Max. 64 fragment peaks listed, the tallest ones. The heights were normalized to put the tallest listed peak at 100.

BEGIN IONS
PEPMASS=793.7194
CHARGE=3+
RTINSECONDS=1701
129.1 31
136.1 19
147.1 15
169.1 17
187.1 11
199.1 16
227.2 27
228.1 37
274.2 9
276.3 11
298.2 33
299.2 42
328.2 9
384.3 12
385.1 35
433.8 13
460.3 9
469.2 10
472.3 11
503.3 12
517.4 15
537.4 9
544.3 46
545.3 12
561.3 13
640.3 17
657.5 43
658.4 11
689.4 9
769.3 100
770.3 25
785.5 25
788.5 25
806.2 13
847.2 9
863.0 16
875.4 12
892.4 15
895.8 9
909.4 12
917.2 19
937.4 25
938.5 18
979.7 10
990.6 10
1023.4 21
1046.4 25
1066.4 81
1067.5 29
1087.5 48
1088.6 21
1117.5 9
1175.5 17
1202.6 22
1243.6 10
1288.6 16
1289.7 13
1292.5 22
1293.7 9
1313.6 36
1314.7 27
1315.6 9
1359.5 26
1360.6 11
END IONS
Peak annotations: 129.1 -> a1 or y1-H2O | 147.1 -> y1 | 385.1 -> b7(2+) | 433.8 -> b8(2+) | 469.2 -> b9(2+) | 472.3 -> b4 | 503.3 -> y4 | 544.3 -> y9(2+) | 640.3 -> b6 | 657.5 -> y11(2+) | 689.4 -> y5 | 769.3 -> b7 | 770.3 -> b7 isotope | 806.2 -> y14(2+) | 909.4 -> a9 | 937.4 -> b9 | 938.5 -> b9 isotope | 990.6 -> y8 | 1066.4 -> b10 | 1067.5 -> b10 isotope | 1087.5 -> y9 | 1088.6 -> y9 isotope | 1117.5 -> b20(2+) | 1292.5 -> b12 | 1293.7 -> b12 isotope | 1313.6 -> y11 | 1314.7 -> y11 isotope
Peptide call: RGEEPAEPAEPEPTEAWKVEK - secure, 99%
PTMs: none
Theoretical neutral mass: 2378.1390 Da
Explained intensity: 54%
Backbone bonds with an ion: 11 of 20
Protein: Protein 4.1 (Epb41, P48193)
Position in protein: 592-612
Protein's organism: Mus musculus
Measured neutral mass: 2378.136 Da

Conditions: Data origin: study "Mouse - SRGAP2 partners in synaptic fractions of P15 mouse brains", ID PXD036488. The sample material stems from Mus musculus. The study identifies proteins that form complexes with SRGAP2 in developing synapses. Sample details: strain: Swiss; material: brain synaptic membrane fraction; time: postnatal day 15; extract: co-immunoprecipitation, on-bead tryptic digest. The enzyme used for digestion was trypsin. MS2 spectra: HCD, acquired on Orbitrap Fusion. The fragment scans are low resolution (about ±0.5 m/z).